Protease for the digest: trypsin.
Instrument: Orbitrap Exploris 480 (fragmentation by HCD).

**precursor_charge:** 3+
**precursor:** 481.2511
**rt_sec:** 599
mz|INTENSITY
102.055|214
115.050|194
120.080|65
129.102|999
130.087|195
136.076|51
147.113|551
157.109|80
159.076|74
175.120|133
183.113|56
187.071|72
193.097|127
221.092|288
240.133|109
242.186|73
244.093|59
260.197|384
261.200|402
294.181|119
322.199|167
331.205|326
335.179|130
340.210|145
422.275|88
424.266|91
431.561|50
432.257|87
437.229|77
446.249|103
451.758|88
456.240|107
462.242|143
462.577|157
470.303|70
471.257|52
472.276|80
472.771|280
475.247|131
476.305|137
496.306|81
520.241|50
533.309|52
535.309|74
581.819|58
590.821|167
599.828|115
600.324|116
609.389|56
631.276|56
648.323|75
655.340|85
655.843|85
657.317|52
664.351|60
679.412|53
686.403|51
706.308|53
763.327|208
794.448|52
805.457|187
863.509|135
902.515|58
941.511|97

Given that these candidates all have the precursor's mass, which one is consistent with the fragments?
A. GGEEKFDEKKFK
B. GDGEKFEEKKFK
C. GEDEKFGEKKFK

A, which is GGEEKFDEKKFK.

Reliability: 99%
Interpreted peaks: 102.055 immonium E, 115.050 b2, 120.080 immonium F, 129.102 y1-H2O, 130.087 y1-NH3, 147.113 y1, 244.093 b3, 294.181 y2, 331.205 y5-H2O++, 340.210 y5++, 422.275 y3, 462.242 y11+++, 462.577 y11+++ isotope, 471.257 y7++, 475.247 p-H2O+++, 520.241 internal EKFD, 533.309 internal EKKF, 535.309 y8++, 590.821 y9-H2O++, 599.828 y9++, 631.276 b6-NH3, 648.323 b11++, 655.340 y10-H2O++, 655.843 y10-NH3++, 664.351 y10++, 679.412 y5, 763.327 b7, 794.448 y6, 941.511 y7